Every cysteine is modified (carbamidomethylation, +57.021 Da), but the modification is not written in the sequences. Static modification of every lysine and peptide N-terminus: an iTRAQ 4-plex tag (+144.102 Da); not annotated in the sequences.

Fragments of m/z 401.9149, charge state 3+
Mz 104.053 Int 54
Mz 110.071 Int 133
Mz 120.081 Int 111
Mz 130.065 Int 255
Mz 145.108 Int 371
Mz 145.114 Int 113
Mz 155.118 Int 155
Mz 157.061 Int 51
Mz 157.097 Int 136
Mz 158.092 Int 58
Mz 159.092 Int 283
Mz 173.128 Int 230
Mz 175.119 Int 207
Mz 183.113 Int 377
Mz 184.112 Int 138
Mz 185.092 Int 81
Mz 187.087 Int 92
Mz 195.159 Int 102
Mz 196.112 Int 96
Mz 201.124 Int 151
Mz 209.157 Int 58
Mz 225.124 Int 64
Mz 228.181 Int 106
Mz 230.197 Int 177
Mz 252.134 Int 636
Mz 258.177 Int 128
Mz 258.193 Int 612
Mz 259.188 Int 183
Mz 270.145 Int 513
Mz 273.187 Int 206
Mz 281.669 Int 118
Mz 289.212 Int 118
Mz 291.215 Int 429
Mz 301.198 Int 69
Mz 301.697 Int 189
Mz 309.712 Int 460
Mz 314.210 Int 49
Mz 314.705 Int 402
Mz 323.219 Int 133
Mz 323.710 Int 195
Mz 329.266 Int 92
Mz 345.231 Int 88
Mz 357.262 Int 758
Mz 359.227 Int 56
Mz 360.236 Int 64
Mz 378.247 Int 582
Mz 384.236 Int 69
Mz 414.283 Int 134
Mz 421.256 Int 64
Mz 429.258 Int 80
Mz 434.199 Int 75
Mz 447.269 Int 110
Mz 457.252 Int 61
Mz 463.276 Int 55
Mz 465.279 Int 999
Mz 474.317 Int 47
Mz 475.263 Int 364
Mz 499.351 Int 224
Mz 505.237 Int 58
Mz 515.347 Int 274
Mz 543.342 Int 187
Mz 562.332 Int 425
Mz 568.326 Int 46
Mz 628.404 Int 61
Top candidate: LVWVPSSK
Estimated confidence: high, 99%
PTMs: only the fixed ones
Monoisotopic mass: 1202.7267 Da
Error: -3.2 ppm
Matched intensity: 42%
Organism: Mus musculus
Precursor neutral mass: 1202.723 Da
Peak annotations: y3 465.279, b2 357.262, b1 258.193, y2 378.247, y1 291.215, y4 562.332, tag ion 145.108, imm W 159.092, a3 515.347, b3 543.342, a1 230.197, y4(2+) 281.669, y3-18 447.269, a2 329.266, y2-18 360.236

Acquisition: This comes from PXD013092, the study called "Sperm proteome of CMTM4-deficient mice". Sample origin: Mus musculus. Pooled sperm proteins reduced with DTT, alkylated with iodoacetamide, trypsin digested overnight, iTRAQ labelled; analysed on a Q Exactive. Sample details: material: sperm; itraq mix: Cmtm4 knockout and wild type. Peptides were produced with trypsin as the protease. Acquired on Q Exactive.